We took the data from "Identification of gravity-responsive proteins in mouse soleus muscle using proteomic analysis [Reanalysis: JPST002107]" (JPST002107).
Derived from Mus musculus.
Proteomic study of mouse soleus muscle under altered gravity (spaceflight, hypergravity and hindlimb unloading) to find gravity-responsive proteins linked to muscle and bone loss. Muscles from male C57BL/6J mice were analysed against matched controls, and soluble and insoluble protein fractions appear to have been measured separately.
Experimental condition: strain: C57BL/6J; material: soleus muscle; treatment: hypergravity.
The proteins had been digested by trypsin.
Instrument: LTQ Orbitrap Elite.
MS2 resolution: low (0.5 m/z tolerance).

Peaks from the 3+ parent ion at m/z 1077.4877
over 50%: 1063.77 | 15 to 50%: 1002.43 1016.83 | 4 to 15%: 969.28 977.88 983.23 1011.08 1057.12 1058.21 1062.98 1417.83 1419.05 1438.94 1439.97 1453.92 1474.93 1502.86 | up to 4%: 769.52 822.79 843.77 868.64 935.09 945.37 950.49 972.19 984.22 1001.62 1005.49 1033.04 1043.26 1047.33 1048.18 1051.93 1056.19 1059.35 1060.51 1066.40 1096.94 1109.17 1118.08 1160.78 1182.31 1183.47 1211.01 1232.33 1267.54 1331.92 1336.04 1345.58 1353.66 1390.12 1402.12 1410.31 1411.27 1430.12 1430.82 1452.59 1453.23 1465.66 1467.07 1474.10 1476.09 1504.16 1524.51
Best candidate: AIVAGDQNVEYKGTVWHK[Carbamyl]DC[Carbamidomethyl]FTC[Carbamidomethyl]SNC[Carbamidomethyl]K (prob. 15%); else AIVAGDQNVEYK[Carbamyl]GTVWHKDC[Carbamidomethyl]FTC[Carbamidomethyl]SNC[Carbamidomethyl]K (prob. 10%); else AIVAGDQNVEYKGTVWHKDC[Carbamidomethyl]FTC[Carbamidomethyl]SNC[Carbamidomethyl]K[Carbamyl] (prob. 5%)
Precursor neutral mass: 3229.441 Da
Peak assignments (top candidate): {"y15^2": 972.19}